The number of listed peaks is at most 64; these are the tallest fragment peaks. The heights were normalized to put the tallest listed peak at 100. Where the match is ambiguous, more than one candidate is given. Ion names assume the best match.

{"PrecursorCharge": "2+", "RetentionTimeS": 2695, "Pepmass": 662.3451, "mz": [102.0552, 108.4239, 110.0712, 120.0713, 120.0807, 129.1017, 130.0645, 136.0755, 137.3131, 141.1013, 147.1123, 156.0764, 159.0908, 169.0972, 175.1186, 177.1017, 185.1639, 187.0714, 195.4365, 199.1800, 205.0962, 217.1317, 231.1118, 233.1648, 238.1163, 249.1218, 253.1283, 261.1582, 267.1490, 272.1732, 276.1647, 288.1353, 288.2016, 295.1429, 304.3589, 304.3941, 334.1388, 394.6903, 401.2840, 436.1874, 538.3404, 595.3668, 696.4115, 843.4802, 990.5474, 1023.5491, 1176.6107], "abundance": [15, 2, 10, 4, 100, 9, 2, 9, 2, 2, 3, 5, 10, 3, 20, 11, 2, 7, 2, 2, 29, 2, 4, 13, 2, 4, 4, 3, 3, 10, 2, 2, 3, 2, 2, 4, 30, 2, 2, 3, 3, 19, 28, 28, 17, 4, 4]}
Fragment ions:
y1+: 175.12
y2+: 288.20
y3+: 401.28
y4+: 538.34
y5+: 595.37
y6+: 696.41
y7+: 843.48
y8+: 990.55
y10+: 1176.61
b2+: 205.10
b3+: 334.14
a2+: 177.10
int. GE: 187.07
int. FT-H2O: 231.11
int. FT: 249.12
int. FF-CO: 267.15
int. FF: 295.14
imm. E: 102.06
imm. H: 110.07
imm. F: 120.08
Leading candidate: FGEFFTGHLLR
Conf.: secure, 99%
Modifications: none
Chemical formula: C64H90N16O15
Error: -1.1 ppm
Bonds covered: 10 of 10

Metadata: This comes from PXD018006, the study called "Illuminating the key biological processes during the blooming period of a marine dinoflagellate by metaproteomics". The analysed material came from Prorocentrum donghaiense. Recorded for this sample: material: cells (field phytoplankton); setting: coastal sea, dinoflagellate bloom area; extract: tryptic peptides, high-pH reversed-phase fraction. The digest was prepared with trypsin. Instrument = Q Exactive HF; fragmentation = HCD.